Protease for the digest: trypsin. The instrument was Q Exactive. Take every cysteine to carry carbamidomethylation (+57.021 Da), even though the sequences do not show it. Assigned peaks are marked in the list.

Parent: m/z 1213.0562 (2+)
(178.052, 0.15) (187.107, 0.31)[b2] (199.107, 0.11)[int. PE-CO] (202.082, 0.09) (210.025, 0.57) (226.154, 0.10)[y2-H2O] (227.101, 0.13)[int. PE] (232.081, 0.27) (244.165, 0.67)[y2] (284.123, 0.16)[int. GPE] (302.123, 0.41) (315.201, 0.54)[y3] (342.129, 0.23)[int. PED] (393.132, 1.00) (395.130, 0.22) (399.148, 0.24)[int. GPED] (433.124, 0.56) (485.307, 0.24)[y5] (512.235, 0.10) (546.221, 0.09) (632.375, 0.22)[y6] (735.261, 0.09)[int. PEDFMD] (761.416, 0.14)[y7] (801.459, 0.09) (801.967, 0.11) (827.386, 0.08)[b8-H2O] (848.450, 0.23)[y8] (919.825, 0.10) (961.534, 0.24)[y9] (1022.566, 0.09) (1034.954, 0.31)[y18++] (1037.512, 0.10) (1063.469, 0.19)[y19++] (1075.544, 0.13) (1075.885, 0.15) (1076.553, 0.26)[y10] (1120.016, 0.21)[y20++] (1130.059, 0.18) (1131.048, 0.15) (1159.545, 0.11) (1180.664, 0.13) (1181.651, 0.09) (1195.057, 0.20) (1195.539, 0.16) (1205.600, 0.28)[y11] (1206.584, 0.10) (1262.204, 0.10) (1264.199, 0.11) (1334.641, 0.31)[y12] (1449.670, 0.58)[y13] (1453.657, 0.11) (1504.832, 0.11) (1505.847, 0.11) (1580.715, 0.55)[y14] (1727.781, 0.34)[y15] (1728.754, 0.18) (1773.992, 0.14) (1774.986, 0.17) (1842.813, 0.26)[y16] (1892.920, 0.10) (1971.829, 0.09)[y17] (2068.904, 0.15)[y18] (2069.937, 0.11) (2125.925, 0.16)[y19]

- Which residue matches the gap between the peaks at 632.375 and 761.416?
  The two peaks differ by 129.041; this matches glutamate (E), residue mass 129.043.

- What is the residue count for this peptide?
  A total of 22 residues.

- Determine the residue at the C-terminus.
  K (lysine).

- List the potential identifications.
  SVLGPEDFMDEEDLSEFGIAPK, probability 0.99

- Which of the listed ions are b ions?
  b2.

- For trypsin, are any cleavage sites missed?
  No site was missed.

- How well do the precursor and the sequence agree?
  The calculated value is m/z 1213.0594, and the resulting error is -2.6 ppm.